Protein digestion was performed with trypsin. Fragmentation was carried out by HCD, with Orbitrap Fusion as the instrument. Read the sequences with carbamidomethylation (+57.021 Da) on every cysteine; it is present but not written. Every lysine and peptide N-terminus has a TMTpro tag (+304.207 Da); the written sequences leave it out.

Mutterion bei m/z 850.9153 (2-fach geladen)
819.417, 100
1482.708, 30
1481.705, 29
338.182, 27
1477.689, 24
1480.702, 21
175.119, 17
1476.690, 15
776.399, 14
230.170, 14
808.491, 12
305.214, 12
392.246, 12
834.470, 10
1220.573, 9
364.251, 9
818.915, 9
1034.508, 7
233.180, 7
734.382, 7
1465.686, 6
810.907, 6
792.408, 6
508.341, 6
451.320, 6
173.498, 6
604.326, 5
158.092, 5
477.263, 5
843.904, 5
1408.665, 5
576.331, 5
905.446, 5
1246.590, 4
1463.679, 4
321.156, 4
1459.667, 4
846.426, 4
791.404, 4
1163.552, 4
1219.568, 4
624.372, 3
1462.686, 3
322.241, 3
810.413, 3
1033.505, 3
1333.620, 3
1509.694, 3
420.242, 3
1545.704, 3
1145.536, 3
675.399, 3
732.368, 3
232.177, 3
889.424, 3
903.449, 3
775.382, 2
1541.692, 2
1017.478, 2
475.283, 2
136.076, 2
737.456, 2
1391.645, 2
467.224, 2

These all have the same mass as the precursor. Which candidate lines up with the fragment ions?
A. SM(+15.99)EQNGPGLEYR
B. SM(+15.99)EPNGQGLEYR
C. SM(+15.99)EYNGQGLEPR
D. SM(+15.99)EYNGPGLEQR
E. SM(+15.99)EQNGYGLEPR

Answer: A (SM(+15.99)EQNGPGLEYR).

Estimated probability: 0.99
Peak assignments: 175.119 (y1); 338.182 (y2); 467.224 (y3); 734.382 (y6); 791.404 (y7); 905.446 (y8); 1033.505 (y9); 392.246 (b1); 158.092 (y1-NH3); 321.156 (y2-NH3); 475.283 (b2-CH4SO); 604.326 (b3-CH4SO); 846.426 (b5-CH4SO); 903.449 (b6-CH4SO); 1509.694 (b11-NH3); 364.251 (a1); 818.915 (p-CH4SO²⁺); 136.076 (Imm-Y); 305.214 (intact tag)